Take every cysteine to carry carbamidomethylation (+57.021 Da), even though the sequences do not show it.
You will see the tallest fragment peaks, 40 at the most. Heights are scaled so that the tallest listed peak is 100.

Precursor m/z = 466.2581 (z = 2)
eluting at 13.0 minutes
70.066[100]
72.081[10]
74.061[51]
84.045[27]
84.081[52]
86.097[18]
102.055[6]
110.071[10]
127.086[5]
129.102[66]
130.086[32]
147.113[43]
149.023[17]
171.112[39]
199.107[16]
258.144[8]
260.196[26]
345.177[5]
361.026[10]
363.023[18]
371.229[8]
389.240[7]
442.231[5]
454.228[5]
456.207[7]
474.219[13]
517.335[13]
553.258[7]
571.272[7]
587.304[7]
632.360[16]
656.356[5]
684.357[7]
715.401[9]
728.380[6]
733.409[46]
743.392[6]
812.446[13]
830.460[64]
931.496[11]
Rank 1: TPTDKELK
Chance of being right: 0.99
Competing matches: none found
Modifications: none; Molecular formula: C40H70N10O15; Backbone bonds with an ion: 7 of 7; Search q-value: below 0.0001; Protein match: Myosin regulatory light chain, putative (G4LUD9); Protein positions: 95-102; Precursor neutral mass: 930.502 Da; Stretches of unproven order: none
Explained peaks: y1 = 147.113, y2 = 260.196, y3 = 389.240, y4 = 517.335, y5 = 632.360, y6 = 733.409, y7 = 830.460, b2 = 199.107, y1-H2O = 129.102, y1-NH3 = 130.086, y3-H2O = 371.229, y6-H2O = 715.401, y7-H2O = 812.446, a1 = 74.061, a2 = 171.112, KE internal = 258.144, TDK internal = 345.177, PTDK internal = 442.231, TDKE internal = 474.219, PTDKE internal = 571.272, PTDKEL internal = 684.357, immonium P = 70.066, immonium E-H2O = 84.045, immonium K-NH3 = 84.081, immonium L/I = 86.097, immonium E = 102.055

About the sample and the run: Organism(s): Schistosoma mansoni. Conditions of this sample: material: male posterior third (back end); time: adult, 45 days after mouse infection; sex: male. The protein sample was treated with trypsin for digestion.